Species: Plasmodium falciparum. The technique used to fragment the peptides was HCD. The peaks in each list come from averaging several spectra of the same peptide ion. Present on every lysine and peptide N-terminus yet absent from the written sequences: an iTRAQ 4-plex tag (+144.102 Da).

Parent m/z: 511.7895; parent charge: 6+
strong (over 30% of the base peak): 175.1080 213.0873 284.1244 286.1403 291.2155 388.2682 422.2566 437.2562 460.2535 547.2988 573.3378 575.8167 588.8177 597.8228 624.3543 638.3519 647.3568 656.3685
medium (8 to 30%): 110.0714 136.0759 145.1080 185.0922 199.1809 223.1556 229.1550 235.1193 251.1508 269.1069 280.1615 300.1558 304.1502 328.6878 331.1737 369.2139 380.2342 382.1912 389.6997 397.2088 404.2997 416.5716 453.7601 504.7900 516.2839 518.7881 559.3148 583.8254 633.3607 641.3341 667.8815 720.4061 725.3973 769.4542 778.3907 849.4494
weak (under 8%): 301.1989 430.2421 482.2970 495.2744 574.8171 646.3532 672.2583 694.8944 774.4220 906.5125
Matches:
#1 ADVGKNYGTVLIPDALLMHLPHMK - secure, 99%
Elemental formula: C131[13C]9H229N34[15N]3O35S2
Theoretical neutral mass: 3064.6931 Da
Cleavages seen: 18 of 23
Fragment ions:
  291.2155 y1
  422.2566 y2
  559.3148 y3
  280.1615 y3(2+)
  656.3685 y4
  328.6878 y4(2+)
  769.4542 y5
  906.5125 y6
  453.7601 y6(2+)
  575.8167 y8(2+)
  667.8815 y10(2+)
  725.3973 y11(2+)
  516.2839 y12(3+)
  331.1737 b2
  430.2421 b3
  380.2342 b5(2+)
  437.2562 b6(2+)
  518.7881 b7(2+)
  547.2988 b8(2+)
  597.8228 b9(2+)
  647.3568 b10(2+)
  588.8177 b9-18(2+)
  638.3519 b10-18(2+)
  694.8944 b11-18(2+)
  185.0922 int PD-28
  213.0873 int PD
  223.1556 int HL-28
  235.1193 int PH
  251.1508 int HL
  269.1069 int MH
  284.1244 int PDA
  300.1558 int DAL
  382.1912 int LMH
  397.2088 int IPDA
  495.2744 int LLMH
  641.3341 int PDALLM
  110.0714 Imm-H
  136.0759 Imm-Y
  145.1080 intact tag